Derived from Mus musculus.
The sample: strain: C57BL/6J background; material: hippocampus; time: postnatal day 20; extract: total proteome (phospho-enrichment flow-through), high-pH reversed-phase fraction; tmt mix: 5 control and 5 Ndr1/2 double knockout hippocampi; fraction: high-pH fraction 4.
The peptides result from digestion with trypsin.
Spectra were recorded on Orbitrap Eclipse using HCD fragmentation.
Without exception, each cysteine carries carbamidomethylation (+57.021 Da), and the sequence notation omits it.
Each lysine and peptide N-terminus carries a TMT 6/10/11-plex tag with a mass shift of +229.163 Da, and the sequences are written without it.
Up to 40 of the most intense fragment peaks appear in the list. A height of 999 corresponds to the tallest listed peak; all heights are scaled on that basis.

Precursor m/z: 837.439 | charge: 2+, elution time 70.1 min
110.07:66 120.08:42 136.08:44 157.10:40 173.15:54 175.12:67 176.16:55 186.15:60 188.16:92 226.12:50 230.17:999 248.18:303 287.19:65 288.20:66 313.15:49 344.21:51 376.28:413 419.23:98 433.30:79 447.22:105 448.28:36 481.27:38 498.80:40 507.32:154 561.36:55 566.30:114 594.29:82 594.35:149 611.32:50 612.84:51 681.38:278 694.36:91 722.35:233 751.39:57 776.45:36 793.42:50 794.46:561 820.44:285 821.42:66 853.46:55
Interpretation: GCFQVYEQGK
Reliability: almost certain, 99%
Modified residues: only the fixed ones; Calculated mass: 1672.8649 Da; Intensity explained: 49%; Backbone bonds with an ion: 8 of 9; Protein's organism: Mus musculus; Measured neutral mass: 1672.863 Da; Residues the ladder does not order: Y6-E7
Explained peaks: 120.08 -> imm(F), 136.08 -> imm(Y), 230.17 -> whole tag, 287.19 -> b1+, 376.28 -> y1+, 419.23 -> a2+, 433.30 -> y2+, 447.22 -> b2+, 561.36 -> y3+, 566.30 -> a3+, 594.29 -> b3+, 694.36 -> a4+, 722.35 -> b4+, 793.42 -> a5+, 821.42 -> b5+, 853.46 -> y5+